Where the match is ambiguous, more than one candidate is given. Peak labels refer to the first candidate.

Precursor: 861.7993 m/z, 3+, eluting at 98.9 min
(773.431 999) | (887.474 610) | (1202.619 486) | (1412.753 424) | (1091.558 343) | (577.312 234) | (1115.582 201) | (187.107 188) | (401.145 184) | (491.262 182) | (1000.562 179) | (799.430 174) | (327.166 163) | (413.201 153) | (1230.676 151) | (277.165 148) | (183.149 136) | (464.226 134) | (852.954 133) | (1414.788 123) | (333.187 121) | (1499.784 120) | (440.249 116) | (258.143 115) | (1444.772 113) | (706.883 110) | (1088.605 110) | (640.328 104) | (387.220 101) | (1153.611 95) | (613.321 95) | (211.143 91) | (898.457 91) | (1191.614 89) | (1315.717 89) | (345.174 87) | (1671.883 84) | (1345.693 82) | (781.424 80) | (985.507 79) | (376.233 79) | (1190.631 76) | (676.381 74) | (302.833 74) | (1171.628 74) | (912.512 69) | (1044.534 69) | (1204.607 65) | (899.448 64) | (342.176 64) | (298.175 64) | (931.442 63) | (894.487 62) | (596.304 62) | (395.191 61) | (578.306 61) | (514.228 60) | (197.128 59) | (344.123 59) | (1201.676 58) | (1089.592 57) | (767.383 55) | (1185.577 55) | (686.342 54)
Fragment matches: 333.187: y3; 464.226: y4; 577.312: y5; 676.381: y6; 773.431: y7; 387.220: y7++; 887.474: y8; 1000.562: y9; 1115.582: y10; 1202.619: y11; 1315.717: y12; 1412.753: y13; 706.883: y13++; 1499.784: y14; 1671.883: y16; 187.107: b2; 258.143: b3; 345.174: b4; 686.342: b8; 799.430: b9; 912.512: b10; 1171.628: b13; 1185.577: y11-NH3; 1190.631: y24-NH3++; 327.166: b4-H2O; 440.249: b5-H2O; 781.424: b9-H2O; 1153.611: b13-H2O; 183.149: internal PI-CO; 197.128: internal PV; 211.143: internal PI; 298.175: internal SPI; 342.176: internal IGGN; 413.201: internal PISD; 640.328: internal PISDLN
Top hit: SVASIGGNIITASPISDLNPVLMASR (high, 99%)
Molecular formula: C111H191N31O37S; Backbone bonds with an ion: 18 of 25; Protein's organism: Mus musculus; Stretches of unproven order: S1-V2, I5-N8, T11-A12, A24-R26

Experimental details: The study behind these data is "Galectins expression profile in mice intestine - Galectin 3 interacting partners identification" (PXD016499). Species of origin: Mus musculus. Conditions of this sample: strain: C57BL/6; material: jejunum enterocytes. Proteolytic enzyme: trypsin. Fragmentation type: HCD.